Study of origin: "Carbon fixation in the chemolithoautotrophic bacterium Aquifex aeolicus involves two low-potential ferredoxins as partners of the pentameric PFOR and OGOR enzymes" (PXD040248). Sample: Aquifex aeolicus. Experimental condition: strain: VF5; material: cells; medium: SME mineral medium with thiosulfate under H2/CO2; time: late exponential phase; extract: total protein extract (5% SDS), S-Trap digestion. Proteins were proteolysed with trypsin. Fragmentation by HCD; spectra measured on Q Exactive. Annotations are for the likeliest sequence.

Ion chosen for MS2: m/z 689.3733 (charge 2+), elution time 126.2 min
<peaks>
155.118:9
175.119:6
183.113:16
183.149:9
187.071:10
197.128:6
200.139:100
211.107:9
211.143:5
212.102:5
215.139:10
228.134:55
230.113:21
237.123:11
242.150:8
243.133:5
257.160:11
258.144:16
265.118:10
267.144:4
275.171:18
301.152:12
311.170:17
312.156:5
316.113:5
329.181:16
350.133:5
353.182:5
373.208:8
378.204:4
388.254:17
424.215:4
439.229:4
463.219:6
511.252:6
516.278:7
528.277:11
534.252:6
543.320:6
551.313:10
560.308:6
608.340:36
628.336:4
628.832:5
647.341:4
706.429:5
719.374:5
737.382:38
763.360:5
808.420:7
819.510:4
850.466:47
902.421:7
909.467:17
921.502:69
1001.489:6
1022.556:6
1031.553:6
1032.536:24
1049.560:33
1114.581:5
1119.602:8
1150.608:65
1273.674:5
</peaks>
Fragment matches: 275.171 = y2 +QK; 388.254 = y3 +I; 551.313 = y4 +Y; 608.340 = y5 +G; 737.382 = y6 +E; 850.466 = y7 +L; 921.502 = y8 +A; 1049.560 = y9 +Q; 1150.608 = y10 +T; 228.134 = b2 +NL; 329.181 = b3 +T; 528.277 = b5 +QA; 257.160 = y2-H2O; 258.144 = y2-NH3; 719.374 = y6-H2O; 1031.553 = y9-H2O; 1032.536 = y9-NH3; 516.278 = y9-H2O++; 211.107 = b2-NH3; 311.170 = b3-H2O; 312.156 = b3-NH3; 439.229 = b4-H2O; 511.252 = b5-NH3; 200.139 = a2; 187.071 = int. EG; 197.128 = int. LT-H2O; 212.102 = int. TQ-H2O; 215.139 = int. LT; 230.113 = int. TQ; 242.150 = int. IQ; 243.133 = int. LE; 301.152 = int. TQA; 350.133 = int. EGY; 463.219 = int. LEGY
Possible peptides:
1) NLTQALEGYIQK: confident, 99%
PTMs: none; Elemental formula: C61H100N16O20; Calculated monoisotopic mass: 1376.7300 Da; Precursor mass error: +1.5 ppm; Matched intensity: 78%; Cleavages seen: 9 of 11; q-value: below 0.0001; Protein: Uncharacterized protein aq_2088 (aq_2088, O67861); Position in protein: 28-39; Organism: Aquifex aeolicus; Order taken from the database: N1-L2, Q11-K12